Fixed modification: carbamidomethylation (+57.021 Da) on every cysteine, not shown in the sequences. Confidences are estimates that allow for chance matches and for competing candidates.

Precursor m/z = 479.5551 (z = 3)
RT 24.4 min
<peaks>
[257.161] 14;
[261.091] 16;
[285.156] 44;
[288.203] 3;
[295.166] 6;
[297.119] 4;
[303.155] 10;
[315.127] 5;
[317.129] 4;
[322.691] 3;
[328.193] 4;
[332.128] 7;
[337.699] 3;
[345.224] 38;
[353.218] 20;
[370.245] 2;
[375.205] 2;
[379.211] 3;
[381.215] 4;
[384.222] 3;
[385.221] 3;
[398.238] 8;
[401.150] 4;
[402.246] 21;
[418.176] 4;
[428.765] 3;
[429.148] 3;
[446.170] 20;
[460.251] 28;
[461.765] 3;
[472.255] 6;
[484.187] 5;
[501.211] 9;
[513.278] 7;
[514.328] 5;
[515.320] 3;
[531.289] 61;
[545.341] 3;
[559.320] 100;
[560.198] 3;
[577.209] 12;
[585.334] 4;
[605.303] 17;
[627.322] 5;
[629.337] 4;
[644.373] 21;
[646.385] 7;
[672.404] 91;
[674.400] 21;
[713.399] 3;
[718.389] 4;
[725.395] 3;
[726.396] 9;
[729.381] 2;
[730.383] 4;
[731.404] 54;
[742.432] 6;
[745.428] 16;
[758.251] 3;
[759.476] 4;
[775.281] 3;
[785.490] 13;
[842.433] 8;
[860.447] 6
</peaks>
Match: MEANMESLENLR [almost certain]
PTMs: none
Chemical formula: C57H97N17O22S2
Precursor mass error: -0.1 ppm
Protein: Mutual gliding-motility protein MglA (mglA, Q1DB04)
Location: 110-121
Order not fixed by the main ion series: M1-E2, L11-R12
Explained peaks:
m/z 261.091: b2
m/z 288.203: y2
m/z 297.119: internal EAN-H2O
m/z 315.127: internal EAN
m/z 317.129: internal ANM
m/z 322.691: y5++
m/z 332.128: b3
m/z 385.221: y3-NH3
m/z 402.246: y3
m/z 418.176: a4
m/z 429.148: b4-NH3
m/z 446.170: b4
m/z 513.278: y4-H2O
m/z 531.289: y4
m/z 577.209: b5
m/z 644.373: y5
m/z 713.399: y6-H2O
m/z 731.404: y6
m/z 775.281: b7-H2O
m/z 842.433: y7-H2O
m/z 860.447: y7

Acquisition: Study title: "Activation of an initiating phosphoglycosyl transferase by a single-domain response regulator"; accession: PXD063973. The sample originates from Myxococcus xanthus DK 1622. Experimental condition: strain: DK1622 background; material: cells. The protease here was trypsin. Setup: Orbitrap Exploris 480, HCD.